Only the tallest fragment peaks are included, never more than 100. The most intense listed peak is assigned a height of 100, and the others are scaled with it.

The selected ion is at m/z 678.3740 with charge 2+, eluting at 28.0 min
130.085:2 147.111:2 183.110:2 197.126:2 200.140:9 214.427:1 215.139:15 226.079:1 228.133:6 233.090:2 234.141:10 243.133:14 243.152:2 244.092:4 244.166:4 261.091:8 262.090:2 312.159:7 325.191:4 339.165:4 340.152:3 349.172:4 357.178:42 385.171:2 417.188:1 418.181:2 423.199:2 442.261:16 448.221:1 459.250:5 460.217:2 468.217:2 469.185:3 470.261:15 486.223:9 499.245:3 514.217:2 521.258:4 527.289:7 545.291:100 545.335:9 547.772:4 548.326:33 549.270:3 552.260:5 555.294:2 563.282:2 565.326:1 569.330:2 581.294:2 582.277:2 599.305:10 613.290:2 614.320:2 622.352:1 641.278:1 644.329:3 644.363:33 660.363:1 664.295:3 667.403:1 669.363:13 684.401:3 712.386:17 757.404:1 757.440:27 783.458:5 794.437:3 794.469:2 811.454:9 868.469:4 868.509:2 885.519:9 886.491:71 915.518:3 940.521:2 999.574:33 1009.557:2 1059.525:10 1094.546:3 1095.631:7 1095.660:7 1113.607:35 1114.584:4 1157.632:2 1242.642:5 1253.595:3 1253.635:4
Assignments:
- 147.111: y1+ +K
- 234.141: y2+ +S
- 349.172: y3+ +D
- 545.291: y5+ +PV
- 644.363: y6+ +V
- 757.440: y7+ +L
- 886.491: y8+ +E
- 999.574: y9+ +L
- 1113.607: y10+ +N
- 1242.642: y11+ +E
- 243.133: b2+ +IE
- 357.178: b3+ +N
- 470.261: b4+ +L
- 599.305: b5+ +E
- 712.386: b6+ +L
- 811.454: b7+ +V
- 130.085: y1-NH3+
- 527.289: y5-H2O+
- 868.469: y8-H2O+
- 339.165: b3-H2O+
- 340.152: b3-NH3+
- 581.294: b5-H2O+
- 582.277: b5-NH3+
- 794.437: b7-NH3+
- 215.139: a2+
- 783.458: a7+
- 669.363: precursor-H2O++
- 197.126: int. VP
- 200.140: int. NL-CO
- 228.133: int. NL
- 244.092: int. EN
Proposed peptides: {"IENLELVPVDSK": "very high"}
Mods: none
Elemental formula: C60H102N14O21
Precursor error: -0.7 ppm
Explained intensity: 69%
Bond coverage: 10 of 11
From protein: Villin-1 (VIL1, P09327)
Protein positions: 405-416

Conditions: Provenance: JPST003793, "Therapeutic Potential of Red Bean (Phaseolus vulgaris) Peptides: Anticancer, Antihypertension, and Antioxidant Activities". Organism of origin: Homo sapiens. The sample: strain: Caco-2 (colon adenocarcinoma); material: cells; treatment: untreated; time: 24 h; medium: DMEM with 10% fetal bovine serum; method: nanoLC-Q-TOF shotgun proteomics. The digestion used trypsin.